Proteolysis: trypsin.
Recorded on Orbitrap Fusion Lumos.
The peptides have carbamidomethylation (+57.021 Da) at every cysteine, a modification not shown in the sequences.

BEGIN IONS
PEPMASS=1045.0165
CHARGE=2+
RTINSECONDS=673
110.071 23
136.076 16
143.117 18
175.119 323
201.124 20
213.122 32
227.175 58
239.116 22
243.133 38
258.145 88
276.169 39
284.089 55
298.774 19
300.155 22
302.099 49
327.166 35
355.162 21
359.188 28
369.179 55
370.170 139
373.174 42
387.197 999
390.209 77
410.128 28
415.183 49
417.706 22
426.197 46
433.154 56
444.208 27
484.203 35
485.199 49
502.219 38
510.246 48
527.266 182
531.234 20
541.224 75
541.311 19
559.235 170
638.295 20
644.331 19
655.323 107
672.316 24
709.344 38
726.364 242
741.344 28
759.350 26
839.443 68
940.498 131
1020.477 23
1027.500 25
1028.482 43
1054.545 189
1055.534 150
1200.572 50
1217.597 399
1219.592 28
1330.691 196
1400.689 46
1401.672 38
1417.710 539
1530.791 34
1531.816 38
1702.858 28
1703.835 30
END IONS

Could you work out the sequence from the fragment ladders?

Since the precursor at m/z 1045.0165 has charge 2+, its neutral mass is 2088.018 Da.

y ions read from the C-terminal end; the starting point is water plus a proton (19.018):
y1 175.119: +156.101 = R
y2 276.169: +101.050 = T
y3 390.209: +114.040 = N
y4 527.266: +137.057 = H
y5 655.323: +128.057 = Q
y6 726.364: +71.041 = A
y7 839.443: +113.079 = L/I
y8 940.498: +101.055 = T
y9 1054.545: +114.047 = N
y10 1217.597: +163.052 = Y
y11 1330.691: +113.094 = L/I
y12 1417.710: +87.019 = S
y13 1530.791: +113.081 = L/I
y15 1702.858: +172.067 = a gap, perhaps A + T, or D + G
Remaining mass between the last y ion and MH+: 386.17 = a gap of unknown composition

b series, N-terminal residue first, counted from a proton (1.007):
b ion 258.145: +257.138 = a gap, perhaps E + K, or R + T
b ion 444.208: +186.063 = a gap, perhaps W, or A + D, or E + G
b ion 559.235: +115.027 = D
b ion 672.316: +113.081 = L/I
b ion 759.350: +87.034 = S

Joining the ladders at b 258.145 and y 1702.858: 129.03 = E
Joining the ladders at b 444.208 and y 1702.858: 57.03 = G

These singly charged ions give only part of the sequence: {257.138}EGDLSLYNTLAQHNTR. Any L could be I.

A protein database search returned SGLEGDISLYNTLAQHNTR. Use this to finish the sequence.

SGL accounts for the 257.138 gap (calc. 257.138).
Its calculated mass is 2088.024 Da, and the precursor gives 2088.018.

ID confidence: 99%
Peak labels: 110.071: immonium H, 136.076: immonium Y, 175.119: y1, 201.124: int. IS, 243.133: int. LE, 258.145: b3, 276.169: y2, 284.089: int. EGD-H2O, 300.155: int. GLE, 302.099: int. EGD, 369.179: b4-H2O, 373.174: int. GDIS, 390.209: y3, 415.183: int. LEGD, 426.197: b5-H2O, 444.208: b5, 510.246: y4-NH3, 527.266: y4, 541.224: b6-H2O, 559.235: b6, 638.295: y5-NH3, 655.323: y5, 672.316: b7, 709.344: y6-NH3, 726.364: y6, 741.344: b8-H2O, 759.350: b8, 839.443: y7, 940.498: y8, 1054.545: y9, 1200.572: y10-NH3, 1217.597: y10, 1330.691: y11, 1400.689: y12-NH3, 1417.710: y12, 1530.791: y13, 1702.858: y15